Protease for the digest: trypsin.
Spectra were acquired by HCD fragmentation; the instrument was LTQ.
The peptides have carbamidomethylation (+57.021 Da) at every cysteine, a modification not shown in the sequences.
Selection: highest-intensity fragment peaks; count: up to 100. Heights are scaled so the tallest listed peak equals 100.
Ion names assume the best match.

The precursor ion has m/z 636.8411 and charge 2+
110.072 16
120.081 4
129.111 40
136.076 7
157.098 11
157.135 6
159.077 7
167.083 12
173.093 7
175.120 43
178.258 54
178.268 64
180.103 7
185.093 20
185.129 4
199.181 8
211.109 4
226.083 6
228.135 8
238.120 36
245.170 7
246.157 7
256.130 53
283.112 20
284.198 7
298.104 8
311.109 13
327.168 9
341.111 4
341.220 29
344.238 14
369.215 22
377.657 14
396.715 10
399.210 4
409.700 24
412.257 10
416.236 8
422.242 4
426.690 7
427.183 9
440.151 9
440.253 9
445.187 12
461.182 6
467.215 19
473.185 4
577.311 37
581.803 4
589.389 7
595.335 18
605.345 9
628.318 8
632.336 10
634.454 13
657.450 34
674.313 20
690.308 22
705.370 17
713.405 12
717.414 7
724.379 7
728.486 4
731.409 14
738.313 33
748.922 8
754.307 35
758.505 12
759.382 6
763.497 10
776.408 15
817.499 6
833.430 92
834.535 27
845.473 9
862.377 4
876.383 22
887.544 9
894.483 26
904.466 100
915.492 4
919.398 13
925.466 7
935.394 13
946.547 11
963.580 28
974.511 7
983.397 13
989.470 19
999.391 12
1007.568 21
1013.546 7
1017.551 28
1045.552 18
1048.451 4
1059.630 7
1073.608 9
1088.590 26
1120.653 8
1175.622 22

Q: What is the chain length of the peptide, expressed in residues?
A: 13 amino acid residues.

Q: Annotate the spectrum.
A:
m/z 175.120: y1
m/z 577.311: y5
m/z 705.370: y6
m/z 776.408: y7
m/z 833.430: y8
m/z 904.466: y9
m/z 1017.551: y10
m/z 1088.590: y11
m/z 1175.622: y12
m/z 185.093: b2
m/z 256.130: b3
m/z 369.215: b4
m/z 440.253: b5
m/z 759.382: y7-NH3
m/z 167.083: b2-H2O
m/z 238.120: b3-H2O
m/z 422.242: b5-H2O
m/z 157.098: a2
m/z 228.135: a3
m/z 341.220: a4
m/z 412.257: a5
m/z 120.081: immonium F

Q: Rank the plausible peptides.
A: PSALAGAQPASFR, confident, 99%